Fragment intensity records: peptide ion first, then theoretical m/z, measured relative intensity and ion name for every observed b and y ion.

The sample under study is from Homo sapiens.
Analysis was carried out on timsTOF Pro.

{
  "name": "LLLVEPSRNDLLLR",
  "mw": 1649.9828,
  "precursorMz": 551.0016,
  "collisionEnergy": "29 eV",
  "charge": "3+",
  "peaks": [[227.1754, 53, "b2"], [401.2871, 23, "y3"], [493.7907, 39, "y8++"], [514.3712, 35, "y4"], [542.3171, 40, "y9++"], [606.8384, 33, "y10++"], [656.3726, 100, "y11++"], [712.9146, 87, "y12++"], [743.4410, 8, "y6"], [769.4567, 49, "y13++"], [1137.6262, 25, "b10"]]
}

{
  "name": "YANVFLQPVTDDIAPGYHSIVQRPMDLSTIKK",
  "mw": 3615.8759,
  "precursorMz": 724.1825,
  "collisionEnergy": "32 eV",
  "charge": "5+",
  "peaks": [[235.1077, 94, "b2"], [275.2078, 39, "y2"], [349.1506, 37, "b3"], [448.2191, 37, "b4"], [595.2875, 100, "b5"], [658.8714, 37, "y11++"], [689.4556, 55, "y6"], [708.3715, 52, "b6"], [708.4056, 47, "y12++"], [764.9476, 45, "y13++"], [804.4825, 23, "y7"], [808.4636, 39, "y14++"], [836.4301, 92, "b7"], [876.9931, 58, "y15++"], [933.4829, 41, "b8"], [958.5248, 26, "y16++"], [987.0355, 32, "y17++"], [1035.5619, 34, "y18++"], [1071.0804, 24, "y19++"], [1127.6224, 39, "y20++"], [1133.5990, 27, "b10"], [1185.1360, 28, "y21++"], [1293.1610, 41, "b23++"], [1293.1732, 26, "y23++"]]
}

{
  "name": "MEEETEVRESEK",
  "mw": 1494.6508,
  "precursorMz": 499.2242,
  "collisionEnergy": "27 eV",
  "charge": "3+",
  "peaks": [[261.0904, 59, "b2"], [374.2034, 75, "y6++"], [438.7247, 70, "y7++"], [553.7698, 54, "y9++"], [618.2911, 59, "y10++"], [682.8124, 100, "y11++"], [747.3995, 30, "y6"], [876.4421, 79, "y7"], [977.4898, 29, "y8"], [1106.5323, 37, "y9"]]
}

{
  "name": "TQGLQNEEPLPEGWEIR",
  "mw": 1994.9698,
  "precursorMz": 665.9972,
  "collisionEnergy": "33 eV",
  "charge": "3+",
  "peaks": [[230.1135, 32, "b2"], [287.1350, 27, "b3"], [288.2030, 39, "y2"], [400.2191, 22, "b4"], [417.2456, 13, "y3"], [443.7245, 29, "y7++"], [500.2665, 27, "y8++"], [528.2776, 40, "b5"], [603.3250, 6, "y4"], [642.3206, 27, "b6"], [660.3464, 36, "y5"], [771.3632, 25, "b7"], [789.3890, 16, "y6"], [886.4418, 100, "y7"], [900.4058, 35, "b8"], [947.9683, 19, "y16++"], [999.5258, 20, "y8"], [1096.5786, 21, "y9"], [1110.5426, 22, "b10"], [1225.6212, 21, "y10"]]
}

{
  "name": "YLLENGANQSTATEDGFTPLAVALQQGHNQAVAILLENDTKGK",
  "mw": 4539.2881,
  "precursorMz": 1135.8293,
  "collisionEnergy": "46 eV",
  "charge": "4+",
  "peaks": [[390.2387, 58, "b3"], [433.2769, 70, "y4"], [509.2824, 100, "y9++"], [519.2813, 34, "b4"], [791.3893, 64, "y7"], [904.4734, 39, "y8"], [904.4867, 70, "y17++"], [1017.5575, 40, "y9"], [1089.0873, 48, "y20++"], [1090.5164, 12, "b10"], [1124.6058, 83, "y21++"], [1174.1400, 10, "y22++"], [1191.5641, 55, "b11"], [1314.7271, 42, "y25++"], [1371.7842, 49, "y13"]]
}

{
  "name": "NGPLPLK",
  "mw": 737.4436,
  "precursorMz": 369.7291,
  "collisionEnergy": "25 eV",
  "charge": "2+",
  "peaks": [[260.1969, 37, "y2"], [357.2496, 100, "y3"], [470.3337, 43, "y4"], [567.3865, 58, "y5"], [624.4079, 82, "y6"]]
}

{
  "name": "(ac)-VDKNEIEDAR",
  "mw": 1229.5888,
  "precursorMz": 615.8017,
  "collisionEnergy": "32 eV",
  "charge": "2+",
  "peaks": [[246.1561, 25, "y2"], [361.1830, 46, "y3"], [490.2256, 59, "y4"], [603.3097, 100, "y5"], [628.2937, 25, "b5"], [741.3777, 7, "b6"], [870.4203, 21, "b7"]]
}

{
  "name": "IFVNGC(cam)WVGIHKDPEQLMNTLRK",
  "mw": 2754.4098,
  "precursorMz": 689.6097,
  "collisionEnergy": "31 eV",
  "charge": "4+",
  "peaks": [[261.1598, 29, "b2"], [303.2139, 37, "y2"], [360.2282, 41, "b3"], [416.2980, 31, "y3"], [438.2602, 54, "y7++"], [502.2895, 57, "y8++"], [517.3456, 46, "y4"], [615.3372, 54, "y10++"], [631.3886, 31, "y5"], [691.3232, 72, "b6"], [736.8981, 39, "y12++"], [762.4291, 55, "y6"], [805.4276, 46, "y13++"], [861.9696, 45, "y14++"], [875.5131, 17, "y7"], [877.4025, 18, "b7"], [890.4803, 100, "y15++"], [940.0145, 32, "y16++"], [940.9592, 14, "b16++"], [1003.5717, 28, "y8"], [1033.0542, 41, "y17++"], [1132.6143, 45, "y9"], [1198.6017, 14, "y20++"], [1229.6671, 13, "y10"], [1344.6940, 22, "y11"]]
}

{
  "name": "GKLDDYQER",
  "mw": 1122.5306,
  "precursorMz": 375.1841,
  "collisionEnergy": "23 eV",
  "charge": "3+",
  "peaks": [[304.1616, 79, "y2"], [414.2347, 91, "b4"], [432.2201, 87, "y3"], [529.2617, 82, "b5"], [595.2834, 100, "y4"], [825.3373, 83, "y6"], [938.4214, 61, "y7"]]
}